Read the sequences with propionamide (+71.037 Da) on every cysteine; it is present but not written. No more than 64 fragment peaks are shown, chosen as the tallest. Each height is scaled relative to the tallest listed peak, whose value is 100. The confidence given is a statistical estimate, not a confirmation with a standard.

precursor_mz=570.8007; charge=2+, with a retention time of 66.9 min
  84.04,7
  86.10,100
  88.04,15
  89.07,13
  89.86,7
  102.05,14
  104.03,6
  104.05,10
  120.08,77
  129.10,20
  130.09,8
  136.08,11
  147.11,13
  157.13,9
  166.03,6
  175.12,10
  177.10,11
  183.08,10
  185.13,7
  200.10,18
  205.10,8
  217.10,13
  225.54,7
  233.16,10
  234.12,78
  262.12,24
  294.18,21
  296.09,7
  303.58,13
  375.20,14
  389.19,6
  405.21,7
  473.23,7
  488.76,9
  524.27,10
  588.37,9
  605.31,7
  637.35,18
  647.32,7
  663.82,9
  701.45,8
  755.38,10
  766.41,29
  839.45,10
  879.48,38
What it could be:
* NFLELTEFK | firm
Precursor mass error: +0.5 ppm
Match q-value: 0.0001
Protein: V-type proton ATPase subunit a (ATP6V0A4, E1BGJ7)
Protein positions: 120-128
Order taken from the database: N1-F2, T6-E7
Fragment ions:
Imm-E-H2O 84.04
Imm-L/I 86.10
Imm-E 102.05
Imm-F 120.08
y1-H2O 129.10
y1-NH3 130.09
y1 147.11
a2 234.12
b2 262.12
y2 294.18
b3 375.20
y3-H2O 405.21
y4 524.27
y5 637.35
y7 879.48

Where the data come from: Species sampled: Bos taurus. The sample: strain: German Holstein; material: kidney cortex and medulla; medium: total mixed ration, 15% crude protein. Enzyme: trypsin. Data were collected on Q Exactive HF.